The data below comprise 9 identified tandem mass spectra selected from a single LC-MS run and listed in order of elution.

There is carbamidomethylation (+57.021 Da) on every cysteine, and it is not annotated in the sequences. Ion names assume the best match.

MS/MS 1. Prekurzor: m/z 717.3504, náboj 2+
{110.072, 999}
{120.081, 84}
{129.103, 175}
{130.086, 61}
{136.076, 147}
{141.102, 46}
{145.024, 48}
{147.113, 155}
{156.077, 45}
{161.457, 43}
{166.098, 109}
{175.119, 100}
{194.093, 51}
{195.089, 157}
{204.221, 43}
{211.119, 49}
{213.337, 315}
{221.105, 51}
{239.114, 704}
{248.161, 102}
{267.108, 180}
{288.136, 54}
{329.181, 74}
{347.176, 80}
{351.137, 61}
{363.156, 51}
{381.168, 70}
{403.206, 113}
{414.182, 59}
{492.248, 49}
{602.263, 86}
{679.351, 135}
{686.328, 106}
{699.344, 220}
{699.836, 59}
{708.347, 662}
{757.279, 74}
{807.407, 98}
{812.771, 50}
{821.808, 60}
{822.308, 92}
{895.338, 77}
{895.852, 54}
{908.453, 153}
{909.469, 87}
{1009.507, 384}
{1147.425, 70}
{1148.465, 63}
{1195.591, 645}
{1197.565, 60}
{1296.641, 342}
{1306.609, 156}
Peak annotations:
175.119	y1
403.206	y4
679.351	y6
807.407	y7
908.453	y8
1009.507	y9
1195.591	y10
1296.641	y11
239.114	b2
221.105	b2-H2O
211.119	a2
708.347	precursor-H2O++
288.136	int TW
110.072	imm(H)
136.076	imm(Y)
Call: HTWTTQYIGGNR
P(correct): 99%
Next best: none
Modifications: none | Formula: C63H92N20O19 | From protein: Si:ch1073-126c3.2 (si:ch1073-126c3.2, B8JME6)

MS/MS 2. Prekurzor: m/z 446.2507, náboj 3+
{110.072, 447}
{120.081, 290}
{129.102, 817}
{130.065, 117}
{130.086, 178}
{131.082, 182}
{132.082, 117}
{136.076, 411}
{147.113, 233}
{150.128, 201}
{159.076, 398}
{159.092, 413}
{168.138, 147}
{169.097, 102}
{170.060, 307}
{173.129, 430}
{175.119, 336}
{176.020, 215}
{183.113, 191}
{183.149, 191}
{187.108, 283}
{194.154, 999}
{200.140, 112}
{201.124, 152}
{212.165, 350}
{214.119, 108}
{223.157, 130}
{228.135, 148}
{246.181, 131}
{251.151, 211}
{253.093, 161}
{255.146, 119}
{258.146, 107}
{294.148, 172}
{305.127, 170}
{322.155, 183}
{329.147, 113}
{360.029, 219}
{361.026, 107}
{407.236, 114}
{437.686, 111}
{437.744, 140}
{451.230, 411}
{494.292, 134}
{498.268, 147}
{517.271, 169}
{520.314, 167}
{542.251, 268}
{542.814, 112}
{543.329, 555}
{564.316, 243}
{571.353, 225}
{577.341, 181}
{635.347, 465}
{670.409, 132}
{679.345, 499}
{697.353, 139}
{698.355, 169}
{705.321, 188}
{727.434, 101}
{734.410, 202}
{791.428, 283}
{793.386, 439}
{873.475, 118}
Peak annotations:
147.113	y1
246.181	y2
498.268	y4
251.151	b2
577.341	b5
129.102	y1-H2O
130.086	y1-NH3
223.157	a2
110.072	imm(H)
136.076	imm(Y)
Call: HLLVNYVHDVK
P(correct): 90%
Next best: none
Modifications: none | Formula: C62H97N17O16 | From protein: Prolyl endopeptidase isoform X1 (LOC101886774, A0AC58I1G7)
Probably co-isolated: TGVDLLM[Oxidation]K, charge 2, m/z 446.74; its peaks: b2 159.076, b3 258.146, y2 294.148, y3 407.236, y4 520.314, y5 635.347, y6 734.410

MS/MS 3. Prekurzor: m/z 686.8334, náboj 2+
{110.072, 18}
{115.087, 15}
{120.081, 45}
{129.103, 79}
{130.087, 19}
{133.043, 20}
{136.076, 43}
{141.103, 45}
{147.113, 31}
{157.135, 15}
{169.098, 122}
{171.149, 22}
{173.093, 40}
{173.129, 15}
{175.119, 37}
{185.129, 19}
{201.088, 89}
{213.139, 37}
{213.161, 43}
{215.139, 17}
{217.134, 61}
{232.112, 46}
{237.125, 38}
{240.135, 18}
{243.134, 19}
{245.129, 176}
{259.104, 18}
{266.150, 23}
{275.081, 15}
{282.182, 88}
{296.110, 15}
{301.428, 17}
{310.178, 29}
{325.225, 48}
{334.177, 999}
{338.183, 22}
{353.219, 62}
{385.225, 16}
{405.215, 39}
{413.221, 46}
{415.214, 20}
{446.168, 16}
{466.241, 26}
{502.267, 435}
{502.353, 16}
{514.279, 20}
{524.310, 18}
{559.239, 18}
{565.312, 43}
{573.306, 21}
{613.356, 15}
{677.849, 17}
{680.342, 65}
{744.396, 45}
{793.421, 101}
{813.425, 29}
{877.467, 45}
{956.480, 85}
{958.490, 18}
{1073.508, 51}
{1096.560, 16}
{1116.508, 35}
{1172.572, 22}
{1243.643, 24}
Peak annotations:
147.113	y1
415.214	y3
514.279	y4
613.356	y5
744.396	y6
958.490	y8
1073.508	y9
1172.572	y10
201.088	b2
129.103	y1-H2O
130.087	y1-NH3
173.093	a2
110.072	imm(H)
Call: AEVDDVMVVHMK
P(correct): 90%
Next best: none
Modifications: none | Formula: C58H97N15O19S2 | From protein: ferroxidase (hephl1a, X1WD76)
Probably co-isolated: SGNCYLDVQYR, charge 2, m/z 687.81; its peaks: y1 175.119, b3 259.104, y2 338.183, y3 466.241, y4 565.312, y5 680.342, y6 793.421

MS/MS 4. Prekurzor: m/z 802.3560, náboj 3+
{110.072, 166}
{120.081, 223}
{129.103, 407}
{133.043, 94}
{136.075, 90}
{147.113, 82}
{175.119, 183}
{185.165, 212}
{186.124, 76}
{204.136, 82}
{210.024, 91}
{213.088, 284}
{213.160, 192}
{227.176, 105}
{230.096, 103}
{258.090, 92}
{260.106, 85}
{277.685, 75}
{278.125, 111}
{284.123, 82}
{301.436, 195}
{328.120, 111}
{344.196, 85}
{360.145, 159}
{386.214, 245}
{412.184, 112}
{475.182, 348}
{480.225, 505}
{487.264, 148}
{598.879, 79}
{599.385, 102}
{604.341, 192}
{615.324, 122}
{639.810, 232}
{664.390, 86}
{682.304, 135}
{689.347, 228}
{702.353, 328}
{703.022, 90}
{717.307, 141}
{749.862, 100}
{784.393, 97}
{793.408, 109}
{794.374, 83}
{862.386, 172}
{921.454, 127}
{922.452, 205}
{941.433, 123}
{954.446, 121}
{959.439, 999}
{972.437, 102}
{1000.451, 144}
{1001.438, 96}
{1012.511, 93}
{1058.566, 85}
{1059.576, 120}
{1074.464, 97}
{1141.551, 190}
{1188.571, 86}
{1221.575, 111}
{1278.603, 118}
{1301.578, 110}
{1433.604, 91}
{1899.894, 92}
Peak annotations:
175.119	y1
386.214	y3
487.264	y4
615.324	y5
702.353	y6
862.386	y7
959.439	y8
480.225	y8++
1074.464	y9
1433.604	y12
717.307	y12++
213.160	b2
972.437	b9
941.433	y8-H2O
954.446	b9-H2O
185.165	a2
284.123	int PDA
412.184	int PDAQ
475.182	int PDFD
120.081	imm(F)
133.043	imm(C(cam))
Call: VLSTCPDAQPDFDPCSQTPNR
P(correct): 99%
Next best: none
Modifications: only the fixed ones | Formula: C99H153N29O37S2 | From protein: Mucin-5B (muc2.1, A0AC58IXE6)

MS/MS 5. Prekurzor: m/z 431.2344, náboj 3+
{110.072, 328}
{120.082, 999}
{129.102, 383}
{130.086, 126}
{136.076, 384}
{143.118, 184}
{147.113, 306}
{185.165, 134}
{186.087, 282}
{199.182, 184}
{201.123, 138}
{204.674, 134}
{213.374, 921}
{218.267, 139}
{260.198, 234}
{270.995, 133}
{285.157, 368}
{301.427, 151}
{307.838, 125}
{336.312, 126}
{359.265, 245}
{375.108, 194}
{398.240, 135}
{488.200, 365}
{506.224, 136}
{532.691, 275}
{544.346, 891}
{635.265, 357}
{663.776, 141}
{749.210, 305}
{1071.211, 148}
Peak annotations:
147.113	y1
260.198	y2
359.265	y3
544.346	y5
488.200	b4
635.265	b5
129.102	y1-H2O
130.086	y1-NH3
285.157	int GQV
398.240	int LGQV
120.082	imm(F)
Call: DKEDFLGQVLK
P(correct): 99%
Next best: none
Modifications: none | Formula: C58H94N14O19 | From protein: Serine/threonine-protein phosphatase 6 regulatory subunit 2 isoform X1 (ppp6r2b, A0AC58HWN3)

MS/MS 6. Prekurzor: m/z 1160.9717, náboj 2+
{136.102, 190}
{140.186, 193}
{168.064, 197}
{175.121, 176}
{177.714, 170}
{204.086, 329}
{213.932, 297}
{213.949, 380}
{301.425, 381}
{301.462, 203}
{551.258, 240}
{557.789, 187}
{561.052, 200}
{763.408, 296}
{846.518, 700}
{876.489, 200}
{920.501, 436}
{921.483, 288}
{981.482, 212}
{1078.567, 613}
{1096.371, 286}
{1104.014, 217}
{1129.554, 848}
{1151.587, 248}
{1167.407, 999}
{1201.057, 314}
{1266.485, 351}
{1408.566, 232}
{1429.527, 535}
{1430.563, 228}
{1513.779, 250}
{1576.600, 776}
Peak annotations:
175.121	y1
1096.371	y8
1167.407	y9
1266.485	y10
1429.527	y11
1576.600	y12
Call: NSMGQQVFYVAEENDCCNR
P(correct): 90%
Next best: none
Modifications: only the fixed ones | Formula: C93H141N29O35S3 | From protein: Phospholipid scramblase (si:ch211-71m22.1, A5WVT4)

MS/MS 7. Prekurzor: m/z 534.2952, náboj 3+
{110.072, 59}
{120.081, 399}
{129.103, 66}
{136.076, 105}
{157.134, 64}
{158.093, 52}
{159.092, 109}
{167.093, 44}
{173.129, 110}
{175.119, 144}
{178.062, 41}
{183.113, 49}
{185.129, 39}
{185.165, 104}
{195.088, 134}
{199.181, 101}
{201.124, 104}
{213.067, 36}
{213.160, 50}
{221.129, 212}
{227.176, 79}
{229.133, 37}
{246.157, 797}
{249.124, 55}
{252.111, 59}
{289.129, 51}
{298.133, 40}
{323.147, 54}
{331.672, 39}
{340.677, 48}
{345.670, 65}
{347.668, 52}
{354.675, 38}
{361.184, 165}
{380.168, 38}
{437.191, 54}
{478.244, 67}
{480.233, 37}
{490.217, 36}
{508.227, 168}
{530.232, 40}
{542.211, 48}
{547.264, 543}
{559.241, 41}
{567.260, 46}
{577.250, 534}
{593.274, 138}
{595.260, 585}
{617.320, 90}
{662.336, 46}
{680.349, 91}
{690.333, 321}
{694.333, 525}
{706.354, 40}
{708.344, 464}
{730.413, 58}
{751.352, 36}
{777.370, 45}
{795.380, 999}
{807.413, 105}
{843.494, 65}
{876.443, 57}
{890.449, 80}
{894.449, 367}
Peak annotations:
175.119	y1
478.244	y4
593.274	y5
706.354	y6
680.349	y13++
158.093	y1-NH3
Call: IKDLLPSGAIDAMTR
P(correct): 90%
Next best: none
Modifications: none | Formula: C69H121N19O22S
Probably co-isolated: GHGAGGASIVTFWDAR, charge 3, m/z 534.60; its peaks: b2 195.088, y2 246.157, b3 252.111, b4 323.147, y3 361.184, b5 380.168, b6 437.191, b7 508.227, y4 547.264, b8 595.260, y5 694.333, b9 708.344, y6 795.380, b10 807.413, y7 894.449

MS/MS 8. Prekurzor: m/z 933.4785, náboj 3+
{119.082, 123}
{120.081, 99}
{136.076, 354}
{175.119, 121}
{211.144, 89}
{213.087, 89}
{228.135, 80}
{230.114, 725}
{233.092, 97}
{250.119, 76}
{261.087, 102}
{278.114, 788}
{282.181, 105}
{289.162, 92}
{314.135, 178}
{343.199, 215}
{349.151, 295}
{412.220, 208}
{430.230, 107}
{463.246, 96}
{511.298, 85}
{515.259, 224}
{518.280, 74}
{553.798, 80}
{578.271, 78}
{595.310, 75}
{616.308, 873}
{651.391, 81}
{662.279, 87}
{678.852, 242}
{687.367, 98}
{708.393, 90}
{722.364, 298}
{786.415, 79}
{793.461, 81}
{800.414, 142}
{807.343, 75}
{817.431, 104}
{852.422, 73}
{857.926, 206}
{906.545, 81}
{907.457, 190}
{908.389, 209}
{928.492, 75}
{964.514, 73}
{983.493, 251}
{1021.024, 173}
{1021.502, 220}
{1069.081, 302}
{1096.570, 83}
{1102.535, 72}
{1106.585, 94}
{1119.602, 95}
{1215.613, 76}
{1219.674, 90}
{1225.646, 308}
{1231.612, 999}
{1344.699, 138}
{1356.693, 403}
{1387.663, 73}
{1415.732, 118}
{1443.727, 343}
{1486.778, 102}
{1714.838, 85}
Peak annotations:
175.119	y1
463.246	y3
578.271	y4
807.343	y6
908.389	y7
1231.612	y10
616.308	y10++
1344.699	y11
1415.732	y12
1486.778	y13
928.492	y16++
1069.081	y19++
1119.602	y20++
1225.646	y22++
817.431	y22+++
278.114	b2
349.151	b3
662.279	b6
261.087	b2-NH3
250.119	a2
211.144	int LP
213.087	int PD
282.181	int PAL
314.135	int PDT
595.310	int PDTPAL
136.076	imm(Y)
Call: YNAPDTPALLQQAALPLLTNDDCKR
P(correct): 99%
Next best: none
Modifications: only the fixed ones | Formula: C121H196N34O40S | From protein: chymotrypsin (ctrb.1, Q7SX97)

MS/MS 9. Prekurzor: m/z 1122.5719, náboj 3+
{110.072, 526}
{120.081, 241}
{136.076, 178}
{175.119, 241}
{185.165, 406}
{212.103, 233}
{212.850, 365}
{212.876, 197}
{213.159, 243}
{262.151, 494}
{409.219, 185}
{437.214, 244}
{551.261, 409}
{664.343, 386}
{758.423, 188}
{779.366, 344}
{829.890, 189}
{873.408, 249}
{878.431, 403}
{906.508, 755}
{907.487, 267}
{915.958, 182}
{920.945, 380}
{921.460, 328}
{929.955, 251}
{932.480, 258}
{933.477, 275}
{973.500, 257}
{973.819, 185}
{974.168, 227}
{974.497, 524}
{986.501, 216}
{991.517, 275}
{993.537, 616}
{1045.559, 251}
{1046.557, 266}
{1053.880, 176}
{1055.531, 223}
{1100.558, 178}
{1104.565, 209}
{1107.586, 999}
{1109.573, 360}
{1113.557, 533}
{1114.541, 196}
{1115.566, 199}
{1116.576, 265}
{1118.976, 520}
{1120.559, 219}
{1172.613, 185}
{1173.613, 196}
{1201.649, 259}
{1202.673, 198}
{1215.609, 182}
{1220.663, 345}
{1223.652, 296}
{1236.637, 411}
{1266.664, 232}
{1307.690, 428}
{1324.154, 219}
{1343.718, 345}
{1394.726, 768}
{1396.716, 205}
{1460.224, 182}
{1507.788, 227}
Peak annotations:
175.119	y1
906.508	y8
993.537	y9
1107.586	y10
1220.663	y11
1307.690	y12
1394.726	y13
1507.788	y14
1104.565	y20++
1460.224	y27++
213.159	b2
829.890	b15++
873.408	b16++
929.955	b17++
986.501	b18++
920.945	b17-H2O++
185.165	a2
1116.576	precursor-H2O+++
110.072	imm(H)
120.081	imm(F)
136.076	imm(Y)
Call: VLSFSSVSDVHSHFESLISSINSPSASYILR
P(correct): 90%
Next best: none
Modifications: none | Formula: C150H233N39O49 | From protein: Leukocyte elastase inhibitor isoform X1 (serpinb1, A0AC58I2K6)

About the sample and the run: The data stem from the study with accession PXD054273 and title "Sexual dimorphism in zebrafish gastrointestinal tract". The material is from Danio rerio. Label-free proteomics of the zebrafish gastrointestinal tract to identify proteins underlying sexual dimorphism in digestion, absorption and drug metabolism. The sample: material: gastrointestinal tract. The protein sample was treated with trypsin for digestion. Tandem mass spectra were obtained on Q Exactive HF by means of HCD fragmentation.